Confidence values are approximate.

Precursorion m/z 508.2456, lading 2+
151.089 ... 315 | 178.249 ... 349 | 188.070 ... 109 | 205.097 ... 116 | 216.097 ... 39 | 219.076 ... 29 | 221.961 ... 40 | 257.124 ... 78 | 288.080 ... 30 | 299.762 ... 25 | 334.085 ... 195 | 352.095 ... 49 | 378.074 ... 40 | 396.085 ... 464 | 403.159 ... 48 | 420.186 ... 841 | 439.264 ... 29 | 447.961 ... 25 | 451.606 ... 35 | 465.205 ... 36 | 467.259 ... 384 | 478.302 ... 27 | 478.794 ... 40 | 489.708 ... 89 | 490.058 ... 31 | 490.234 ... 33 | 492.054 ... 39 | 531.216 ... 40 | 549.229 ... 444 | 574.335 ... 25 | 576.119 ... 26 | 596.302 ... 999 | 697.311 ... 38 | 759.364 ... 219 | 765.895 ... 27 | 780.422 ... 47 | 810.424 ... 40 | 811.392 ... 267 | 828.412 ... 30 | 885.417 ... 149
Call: AANPIESQW
Reliability: 99%
Mods: none
Elemental formula: C45H66N12O15
Theoretical neutral mass: 1014.4771 Da
Error: -0.4 ppm
Explained intensity: 60%
From protein: DNA replication licensing factor MCM4 (MCM4, P33991)
Organism: Homo sapiens
Precursor neutral mass: 1014.477 Da
Interpreted peaks:
* 596.30 = b6
* 420.19 = y3
* 549.23 = y4
* 467.26 = b5
* 811.39 = b8
* 759.36 = y6
* 205.10 = y1
* 257.12 = b3
* 403.16 = y3-NH3
* 531.22 = y4-H2O
* 216.10 = int. SQ
* 439.26 = a5

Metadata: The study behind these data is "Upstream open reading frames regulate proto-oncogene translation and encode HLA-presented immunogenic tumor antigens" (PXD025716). Sample source (organism): Homo sapiens. The sample: material: CD34-enriched hematopoietic progenitor cells from mobilized blood; clinical group: benign (no hematological malignancy); extract: HLA class I peptides (W6/32 immunoaffinity); method: nano-LC-MS/MS, Orbitrap Fusion Lumos, CID, positive. Take into account that no protease digestion was applied to these peptides. Note that fragmentation was by CID.